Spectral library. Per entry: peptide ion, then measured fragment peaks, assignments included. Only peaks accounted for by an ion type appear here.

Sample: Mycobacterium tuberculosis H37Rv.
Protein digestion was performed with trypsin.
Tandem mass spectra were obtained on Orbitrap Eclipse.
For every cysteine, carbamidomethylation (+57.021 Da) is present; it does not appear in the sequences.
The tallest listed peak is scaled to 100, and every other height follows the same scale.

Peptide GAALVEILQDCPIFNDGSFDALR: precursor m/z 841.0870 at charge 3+
> 1351.66 <32> y12
> 1254.62 <14> y11
> 1170.59 <13> b11
> 1141.53 <100> y10
> 1124.51 <21> y10-NH3
> 994.46 <82> y9
> 880.42 <45> y8
> 767.48 <11> b8
> 765.39 <70> y7
> 708.36 <13> y6
> 676.33 <18> y12++
> 654.38 <24> b7
> 621.34 <21> y5
> 541.30 <25> b6
> 474.27 <13> y4
> 412.26 <19> b5
> 384.26 <15> a5
> 359.24 <31> y3
> 357.18 <13> internal-LQD
> 342.20 <14> internal-LVE
> 313.19 <27> b4
> 288.20 <10> y2
> 285.19 <17> a4
> 244.09 <12> internal-QD
> 242.15 <25> internal-LQ
> 229.12 <13> internal-VE
> 211.14 <17> internal-PI
> 201.12 <10> internal-VE-CO
> 200.10 <29> b3
> 183.15 <45> internal-PI-CO
> 175.12 <30> y1
> 120.08 <41> immonium F
Reliability: confident, 99%

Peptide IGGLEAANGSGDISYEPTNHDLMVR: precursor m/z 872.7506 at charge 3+
> 1461.68 <18> y12
> 1374.64 <16> y11
> 1211.59 <27> y10
> 1193.56 <10> y10-H2O
> 1082.54 <100> y9
> 1065.52 <12> y9-NH3
> 985.48 <10> y8
> 884.43 <15> y7
> 770.40 <12> y6
> 633.34 <9> y5
> 597.28 <14> y10-H2O++
> 541.78 <17> y9++
> 518.31 <37> y4
> 357.18 <14> internal-GGLE
> 317.11 <8> internal-GSGD
> 300.16 <9> internal-GLE
> 260.09 <9> internal-SGD
> 228.13 <46> b3
> 200.14 <12> a3
> 175.12 <45> y1
> 171.11 <21> b2
> 143.12 <17> a2
> 136.08 <40> immonium Y
> 110.07 <11> immonium H
Reliability: confident, 99%

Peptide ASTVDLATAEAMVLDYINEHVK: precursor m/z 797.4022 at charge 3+
> 1560.76 <7> y13
> 1431.73 <20> y12
> 1360.69 <30> y11
> 1229.65 <55> y10
> 1130.58 <100> y9
> 1017.50 <78> y8
> 1016.50 <7> y18++
> 902.47 <50> y7
> 866.93 <10> y15++
> 739.41 <20> y6
> 626.33 <32> y5
> 512.28 <7> y4
> 474.22 <9> b5
> 456.21 <8> b5-H2O
> 401.21 <7> internal-DLAT
> 383.24 <17> y3
> 373.17 <12> internal-ATAE
> 341.18 <13> b4-H2O
> 328.19 <9> internal-VDL
> 316.15 <20> internal-TVD
> 302.14 <8> internal-TAE
> 300.16 <12> internal-DLA
> 298.14 <14> internal-TVD-H2O
> 272.12 <12> internal-AEA
> 242.11 <54> b3-H2O
> 229.12 <16> internal-DL
> 201.12 <22> internal-TV
> 201.09 <9> internal-AE
> 183.11 <9> internal-TV-H2O
> 173.13 <23> internal-TV-CO
> 173.09 <10> internal-AT
> 159.08 <7> b2
> 136.08 <7> immonium Y
Reliability: confident, 99%